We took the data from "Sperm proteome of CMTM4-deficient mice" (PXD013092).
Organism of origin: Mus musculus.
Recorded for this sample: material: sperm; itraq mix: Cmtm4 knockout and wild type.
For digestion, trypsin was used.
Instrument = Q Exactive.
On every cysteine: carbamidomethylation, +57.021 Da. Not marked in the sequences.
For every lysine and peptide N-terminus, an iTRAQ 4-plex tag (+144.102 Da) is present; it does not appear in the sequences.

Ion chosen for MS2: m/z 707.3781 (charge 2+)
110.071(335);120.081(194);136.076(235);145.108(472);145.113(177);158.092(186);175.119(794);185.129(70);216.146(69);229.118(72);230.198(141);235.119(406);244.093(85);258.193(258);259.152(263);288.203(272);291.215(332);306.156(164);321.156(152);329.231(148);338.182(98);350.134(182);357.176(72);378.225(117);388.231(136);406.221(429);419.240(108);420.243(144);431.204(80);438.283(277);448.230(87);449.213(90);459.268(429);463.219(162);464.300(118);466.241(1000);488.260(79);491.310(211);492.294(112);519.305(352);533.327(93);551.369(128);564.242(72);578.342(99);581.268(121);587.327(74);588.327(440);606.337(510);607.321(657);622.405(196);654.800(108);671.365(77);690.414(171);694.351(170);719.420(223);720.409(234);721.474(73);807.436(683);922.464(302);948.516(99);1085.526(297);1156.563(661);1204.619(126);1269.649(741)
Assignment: LAYDILDQYR
Match probability: 0.99
Mods: only the fixed ones
Molecular formula: C62[13C]3H100N15[15N]O19
Share of listed intensity explained: 50%
Cleavages seen: 9 of 9
Precursor neutral mass: 1412.742 Da
Fragment assignments:
110.071(335) = n/a;120.081(194) = n/a;136.076(235) = Y immonium;145.108(472) = cleaved tag;145.113(177) = n/a;158.092(186) = y1-NH3;175.119(794) = y1;185.129(70) = n/a;216.146(69) = n/a;229.118(72) = int DI;230.198(141) = a1;235.119(406) = n/a;244.093(85) = int DQ;258.193(258) = b1;259.152(263) = n/a;288.203(272) = n/a;291.215(332) = n/a;306.156(164) = n/a;321.156(152) = y2-NH3;329.231(148) = b2;338.182(98) = y2;350.134(182) = int AYD;357.176(72) = int LDQ;378.225(117) = n/a;388.231(136) = n/a;406.221(429) = n/a;419.240(108) = n/a;420.243(144) = n/a;431.204(80) = n/a;438.283(277) = n/a;448.230(87) = y3-H2O;449.213(90) = y3-NH3;459.268(429) = n/a;463.219(162) = int AYDI;464.300(118) = a3;466.241(1000) = y3;488.260(79) = n/a;491.310(211) = n/a;492.294(112) = b3;519.305(352) = n/a;533.327(93) = n/a;551.369(128) = n/a;564.242(72) = y4-NH3;578.342(99) = n/a;581.268(121) = y4;587.327(74) = n/a;588.327(440) = n/a;606.337(510) = n/a;607.321(657) = b4;622.405(196) = n/a;654.800(108) = n/a;671.365(77) = n/a;690.414(171) = n/a;694.351(170) = y5;719.420(223) = n/a;720.409(234) = b5;721.474(73) = n/a;807.436(683) = y6;922.464(302) = y7;948.516(99) = b7;1085.526(297) = y8;1156.563(661) = y9;1204.619(126) = n/a;1269.649(741) = n/a